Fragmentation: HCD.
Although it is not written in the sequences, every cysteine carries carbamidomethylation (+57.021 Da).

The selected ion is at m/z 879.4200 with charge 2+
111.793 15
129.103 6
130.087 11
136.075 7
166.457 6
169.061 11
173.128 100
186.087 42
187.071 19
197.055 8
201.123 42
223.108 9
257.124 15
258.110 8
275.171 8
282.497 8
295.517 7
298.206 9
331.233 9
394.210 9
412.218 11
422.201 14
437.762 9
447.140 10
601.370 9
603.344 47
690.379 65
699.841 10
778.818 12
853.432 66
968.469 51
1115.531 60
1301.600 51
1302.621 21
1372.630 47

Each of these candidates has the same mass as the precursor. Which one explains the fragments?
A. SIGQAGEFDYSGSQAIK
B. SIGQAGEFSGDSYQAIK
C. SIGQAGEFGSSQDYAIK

A, SIGQAGEFDYSGSQAIK. b and y ions matched: 9 for A, 6 for B and 6 for C.

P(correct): 0.99
Matched peaks: 331.233 is y(3); 603.344 is y(6); 690.379 is y(7); 853.432 is y(8); 968.469 is y(9); 1115.531 is y(10); 1301.600 is y(12); 1372.630 is y(13); 201.123 is b(2); 129.103 is y(1)-H2O; 130.087 is y(1)-NH3; 173.128 is a(2); 169.061 is int. GE-H2O; 186.087 is int. GQ; 187.071 is int. GE; 257.124 is int. GQA; 136.075 is imm. Y